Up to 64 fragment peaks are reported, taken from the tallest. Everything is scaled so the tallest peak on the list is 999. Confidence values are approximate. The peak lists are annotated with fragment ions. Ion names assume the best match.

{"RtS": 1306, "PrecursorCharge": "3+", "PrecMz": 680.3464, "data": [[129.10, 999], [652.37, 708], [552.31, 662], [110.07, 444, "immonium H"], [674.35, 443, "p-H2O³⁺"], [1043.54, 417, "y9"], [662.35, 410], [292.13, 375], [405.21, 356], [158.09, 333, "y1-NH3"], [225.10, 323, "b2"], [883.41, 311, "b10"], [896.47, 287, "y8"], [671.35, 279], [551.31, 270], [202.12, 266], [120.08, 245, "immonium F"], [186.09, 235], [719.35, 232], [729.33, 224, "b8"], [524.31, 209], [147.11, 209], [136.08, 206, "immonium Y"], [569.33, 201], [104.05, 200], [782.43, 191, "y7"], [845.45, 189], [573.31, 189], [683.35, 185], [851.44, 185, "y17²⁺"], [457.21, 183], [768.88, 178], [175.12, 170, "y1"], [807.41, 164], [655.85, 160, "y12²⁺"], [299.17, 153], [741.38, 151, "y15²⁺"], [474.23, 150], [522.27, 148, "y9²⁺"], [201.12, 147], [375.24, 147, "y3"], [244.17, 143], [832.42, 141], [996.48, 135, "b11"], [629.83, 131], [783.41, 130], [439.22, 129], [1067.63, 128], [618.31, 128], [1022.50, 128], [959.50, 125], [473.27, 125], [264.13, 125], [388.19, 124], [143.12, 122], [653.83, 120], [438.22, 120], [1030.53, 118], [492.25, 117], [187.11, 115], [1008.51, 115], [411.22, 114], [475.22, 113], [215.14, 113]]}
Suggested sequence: HSIYGGGGPGIFNGNHVVTR
Chance of being right: 0.99
Also possible: none found
Modified residues: none
Calculated mass: 2038.0133 Da
Precursor mass error: +2.0 ppm
Cleavages seen: 10 of 19
Protein match: Methyl-coenzyme M reductase subunit beta (mcrB, Q6LWZ9)
Residues: 364-383
Protein's organism: Methanococcus maripaludis
Measured neutral mass: 2038.017 Da
Residues the ladder does not order: H1-S2, Y4-G5, P9-G10, G14-V17, V18-T19

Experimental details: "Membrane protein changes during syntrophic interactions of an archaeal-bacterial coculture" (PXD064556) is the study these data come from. Organisms in this study: Nitratidesulfovibrio vulgaris str. Hildenborough and Methanococcus maripaludis S2. The sample: treatment: monoculture; material: whole cells; medium: CCMA medium, anaerobic, 37 °C; time: stationary phase. Proteins were proteolysed with trypsin. The peptide ions were fragmented by HCD; the mass spectrometer was Orbitrap Exploris 480.